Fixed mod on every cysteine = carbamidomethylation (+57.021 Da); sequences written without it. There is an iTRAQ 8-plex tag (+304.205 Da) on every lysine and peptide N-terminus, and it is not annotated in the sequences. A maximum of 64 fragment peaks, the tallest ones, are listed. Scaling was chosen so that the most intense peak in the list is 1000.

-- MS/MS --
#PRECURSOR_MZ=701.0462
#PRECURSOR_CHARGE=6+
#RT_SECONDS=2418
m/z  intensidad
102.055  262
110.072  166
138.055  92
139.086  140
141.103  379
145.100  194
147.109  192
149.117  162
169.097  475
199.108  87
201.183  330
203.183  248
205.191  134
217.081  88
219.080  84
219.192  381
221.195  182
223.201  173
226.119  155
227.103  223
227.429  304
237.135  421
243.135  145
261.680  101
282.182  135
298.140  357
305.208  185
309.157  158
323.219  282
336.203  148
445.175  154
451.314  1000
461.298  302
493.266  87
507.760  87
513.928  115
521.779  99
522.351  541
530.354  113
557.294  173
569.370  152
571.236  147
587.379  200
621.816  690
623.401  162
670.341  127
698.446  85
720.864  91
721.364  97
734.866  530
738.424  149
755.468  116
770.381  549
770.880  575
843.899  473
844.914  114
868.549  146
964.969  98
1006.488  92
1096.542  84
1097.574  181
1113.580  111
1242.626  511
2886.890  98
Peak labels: 451.31: y1 +K | 522.35: y2 +A | 261.68: y2^2 | 623.40: y3 +T | 738.42: y4 +D | 493.27: b6^2 | 521.78: b7^2 +G | 1113.58: b8 +A | 557.29: b8^2 | 1242.63: b9 +E | 621.82: b9^2 | 670.34: b10^2 +P | 734.87: b11^2 +E | 770.38: b12^2 +A | 843.90: b13^2 +M[+15.9949] | 964.97: b15^2 +LE | 226.12: int. PAG | 282.18: int. PAL | 298.14: int. AEP | 445.18: int. PEAM[+15.9949] | 571.24: int. PAGTED | 587.38: int. GPK | 698.45: int. PKPA | 102.06: immonium E | 110.07: immonium H | 770.88: b12^2 iso1
Rank 1: VHVSEEGAEPEAM[+15.9949]LEVLGPKPALPAGTEDTAK (0.90)
Elemental formula: C163[13C]21H302N45[15N]3O60S | Precursor error: -1.3 ppm | Intensity explained: 52% | Backbone bonds with an ion: 13 of 31 | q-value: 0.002 | Measured neutral mass: 4200.234 Da | Residues whose order the peaks leave open: V1-E6, L14-E15, V16-E28

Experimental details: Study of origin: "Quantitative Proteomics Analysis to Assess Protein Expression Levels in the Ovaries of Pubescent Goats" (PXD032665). The sample material stems from Capra hircus. Recorded for this sample: strain: Anhui white goat; material: ovary; itraq mix: prepubertal and pubertal ovaries. The sample was digested using trypsin. Spectrometer: Q Exactive HF.